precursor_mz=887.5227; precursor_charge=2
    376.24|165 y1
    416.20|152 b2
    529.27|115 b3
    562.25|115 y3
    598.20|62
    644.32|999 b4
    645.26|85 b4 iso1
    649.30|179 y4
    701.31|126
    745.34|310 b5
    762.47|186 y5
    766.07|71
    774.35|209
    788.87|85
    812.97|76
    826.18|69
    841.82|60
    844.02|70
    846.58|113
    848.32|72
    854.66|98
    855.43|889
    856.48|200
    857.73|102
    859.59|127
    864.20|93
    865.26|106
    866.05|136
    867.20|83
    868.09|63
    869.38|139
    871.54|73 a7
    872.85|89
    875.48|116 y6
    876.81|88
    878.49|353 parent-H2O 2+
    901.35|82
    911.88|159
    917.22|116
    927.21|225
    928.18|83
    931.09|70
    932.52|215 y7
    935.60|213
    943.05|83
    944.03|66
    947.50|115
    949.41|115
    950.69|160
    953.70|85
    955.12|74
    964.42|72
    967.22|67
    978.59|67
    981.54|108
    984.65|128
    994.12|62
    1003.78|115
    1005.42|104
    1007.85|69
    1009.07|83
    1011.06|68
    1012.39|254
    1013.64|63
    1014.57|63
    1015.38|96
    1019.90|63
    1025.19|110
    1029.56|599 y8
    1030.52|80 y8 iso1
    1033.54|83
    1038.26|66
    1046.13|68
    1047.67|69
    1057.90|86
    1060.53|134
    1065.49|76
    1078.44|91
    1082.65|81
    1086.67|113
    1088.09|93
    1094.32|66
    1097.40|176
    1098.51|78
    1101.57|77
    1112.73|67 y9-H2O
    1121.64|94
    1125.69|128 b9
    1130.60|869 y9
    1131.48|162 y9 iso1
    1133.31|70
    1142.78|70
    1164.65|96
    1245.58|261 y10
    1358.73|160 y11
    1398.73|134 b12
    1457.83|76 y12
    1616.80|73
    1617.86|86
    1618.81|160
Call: [TMT6plex]-SVIDTPGILSGEK[TMT6plex]
How sure: confident
Modifications: a TMT 6/10/11-plex tag on the N-terminus and a TMT 6/10/11-plex tag on K13; Monoisotopic mass: 1773.0290 Da; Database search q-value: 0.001; Protein match: EH domain-containing protein 3 (EHD3, Q9NZN3); Species: Homo sapiens; Precursor neutral mass: 1773.031 Da; Peptide ends: one end was not made by the enzyme; Stretches of unproven order: G11-E12

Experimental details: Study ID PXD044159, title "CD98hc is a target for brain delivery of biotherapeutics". Sampled organism(s): Homo sapiens. Digestion was done with trypsin. Tandem mass spectra were obtained on Orbitrap Fusion by means of CID fragmentation. Fragment masses are of low resolution, good to about 0.5 m/z.